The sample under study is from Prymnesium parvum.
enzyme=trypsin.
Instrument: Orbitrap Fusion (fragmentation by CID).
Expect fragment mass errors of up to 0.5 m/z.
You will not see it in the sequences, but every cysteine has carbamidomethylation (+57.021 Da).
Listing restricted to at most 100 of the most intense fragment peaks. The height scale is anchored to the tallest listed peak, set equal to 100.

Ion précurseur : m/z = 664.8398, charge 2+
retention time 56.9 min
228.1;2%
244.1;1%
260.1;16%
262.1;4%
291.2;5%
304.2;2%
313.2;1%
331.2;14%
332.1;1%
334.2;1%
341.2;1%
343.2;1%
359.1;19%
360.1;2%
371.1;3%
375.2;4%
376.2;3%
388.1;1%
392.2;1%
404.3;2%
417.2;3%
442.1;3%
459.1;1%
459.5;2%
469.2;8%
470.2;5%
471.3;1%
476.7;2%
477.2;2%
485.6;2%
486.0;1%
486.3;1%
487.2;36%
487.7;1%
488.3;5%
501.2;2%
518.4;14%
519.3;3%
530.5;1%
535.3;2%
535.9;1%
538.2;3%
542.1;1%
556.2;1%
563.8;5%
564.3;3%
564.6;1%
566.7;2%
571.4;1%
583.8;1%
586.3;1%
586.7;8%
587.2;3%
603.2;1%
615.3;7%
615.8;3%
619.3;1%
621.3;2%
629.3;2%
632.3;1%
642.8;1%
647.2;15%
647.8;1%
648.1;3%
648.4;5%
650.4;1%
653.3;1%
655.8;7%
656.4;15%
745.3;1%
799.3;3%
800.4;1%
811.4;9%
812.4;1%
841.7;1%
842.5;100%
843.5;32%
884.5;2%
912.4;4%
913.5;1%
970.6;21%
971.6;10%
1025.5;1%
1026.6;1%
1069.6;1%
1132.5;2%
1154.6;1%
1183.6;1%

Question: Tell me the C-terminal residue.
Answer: Arginine [R].

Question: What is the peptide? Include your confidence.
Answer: SGDVQPNITLER
How sure: 99%
Also possible: n/a

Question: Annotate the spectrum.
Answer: 842.5 is y7 | 487.2 is b5 | 843.5 is y7 isotope | 970.6 is y8 | 359.1 is b4 | 260.1 is b3 | 518.4 is y4 | 331.2 is a4 | 971.6 is y8 isotope | 811.4 is b8 | 469.2 is b5-H2O | 655.8 is precursor-H2O++ | 912.4 is b9 | 417.2 is y3 | 519.3 is y4 isotope | 884.5 is a9 | 304.2 is y2 | 501.2 is y4-NH3 | 360.1 is b4 isotope | 812.4 is b8 isotope | 913.5 is b9 isotope